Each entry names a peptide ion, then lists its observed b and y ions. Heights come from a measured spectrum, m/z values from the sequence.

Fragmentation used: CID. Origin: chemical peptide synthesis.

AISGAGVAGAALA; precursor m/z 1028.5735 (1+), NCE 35
556.309 3 b7+
627.346 4 b8+
684.367 3 b9+
755.405 24 b10+
757.420 3 y10+
826.442 61 b11+
844.452 7 y11+
939.526 100 b12+

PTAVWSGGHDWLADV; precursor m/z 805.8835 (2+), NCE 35
233.113 1 y2+
270.145 3 b3+
304.150 2 y3+
369.213 8 b4+
417.234 3 y4+
504.730 3 b10++
555.293 9 b5+
597.770 21 b11++
603.314 4 y5+
621.781 1 y11++
642.325 7 b6+
654.312 34 b12++
671.315 2 y12++
689.831 27 b13++
699.346 5 b7+
706.833 2 y13++
718.341 2 y6+
747.344 100 b14++
756.367 7 b8+
757.357 5 y14++
855.400 3 y7+
893.426 5 b9+
912.421 4 y8+
969.442 10 y9+
1008.453 13 b10+
1056.474 18 y10+
1194.533 18 b11+
1242.554 21 y11+
1307.617 17 b12+
1341.622 4 y12+
1378.654 7 b13+
1412.659 3 y13+

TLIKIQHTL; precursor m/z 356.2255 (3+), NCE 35
215.139 12 b2+
370.208 3 y3+
417.763 13 b7++
426.769 100 y7++
468.287 1 b8++
483.311 9 y8++
611.351 1 y5+

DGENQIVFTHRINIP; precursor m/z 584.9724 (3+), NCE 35
302.098 5 b3+
343.198 2 y3+
375.224 8 y6++
416.141 4 b4+
425.748 13 y7++
456.282 2 y4+
499.283 100 y8++
544.200 6 b5+
548.817 51 y9++
571.267 2 b10++
605.359 39 y10++
612.383 5 y5+
649.318 5 b11++
657.284 7 b6+
669.388 12 y11++
705.860 2 b12++
726.410 40 y12++
749.442 2 y6+
756.352 9 b7+
762.881 3 b13++
790.931 22 y13++
819.442 13 y14++
850.489 1 y7+
997.558 1 y8+

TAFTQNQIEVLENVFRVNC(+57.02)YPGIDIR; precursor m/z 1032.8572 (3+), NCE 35
288.203 2 y2+
320.160 2 b3+
403.230 5 y3+
421.208 4 b4+
549.267 3 b5+
663.310 3 b6+
670.388 21 y6+
681.851 12 y11++
755.385 16 y12++
791.368 5 b7+
804.919 4 y13++
833.452 10 y7+
861.941 16 y14++
904.452 5 b8+
926.462 50 y15++
945.989 4 b16++
983.004 37 y16++
993.482 16 y8+
995.523 6 b17++
1052.545 1 b18++
1097.060 71 y18++
1107.525 10 y9+
1132.563 8 b10+
1153.602 52 y19++
1206.594 9 y10+
1214.092 6 b20++
1217.631 27 y20++
1245.647 4 b11+
1262.618 1 b21++
1274.652 100 y21++
1338.682 43 y22++
1347.671 3 b23++
1374.690 2 b12+
1389.206 72 y23++
1405.184 3 b24++
1461.726 3 b25++
1462.740 20 y24++
1587.801 2 b14+